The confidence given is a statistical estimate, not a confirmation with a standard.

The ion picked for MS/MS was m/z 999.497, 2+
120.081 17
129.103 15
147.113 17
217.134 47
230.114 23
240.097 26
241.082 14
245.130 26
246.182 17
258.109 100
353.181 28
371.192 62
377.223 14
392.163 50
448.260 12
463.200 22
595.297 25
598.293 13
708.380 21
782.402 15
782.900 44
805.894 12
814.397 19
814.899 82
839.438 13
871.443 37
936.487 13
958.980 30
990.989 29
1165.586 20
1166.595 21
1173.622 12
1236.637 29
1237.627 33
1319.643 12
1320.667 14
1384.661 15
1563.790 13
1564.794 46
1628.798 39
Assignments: imm(F) 120.08, y1-H2O 129.10, y1 147.11, internal PF-CO 217.13, a2 230.11, b2-H2O 240.10, b2-NH3 241.08, internal PF 245.13, y2 246.18, b2 258.11, b3-H2O 353.18, b3 371.19, y3 377.22, internal PFM[Oxidation] 392.16, y4 448.26, internal PFM[Oxidation]A 463.20, y5 595.30, b5-NH3 598.29, y6 708.38, y14-CH4SO++ 782.40, y14-NH3++ 805.89, y14++ 814.40, y11 1236.64, y14-CH4SO 1563.79
Match: QELPFM[Oxidation]ATENIIM[Oxidation]AMVK
Chance of being right: 0.99
Modified residues: oxidation on M6 and oxidation on M13
Molecular formula: C87H144N20O27S3
Theoretical neutral mass: 1996.9672 Da
Intensity explained: 58%
Bonds covered: 9 of 16
From protein: Adenylosuccinate lyase (ADSL, P30566)
Observed mass: 1996.979 Da
Residues whose order the peaks leave open: Q1-E2, P4-M6, A7-I11

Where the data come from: Organism of origin: Homo sapiens. Proteins were cut into peptides with trypsin. MS/MS on Q Exactive, fragmentation by HCD.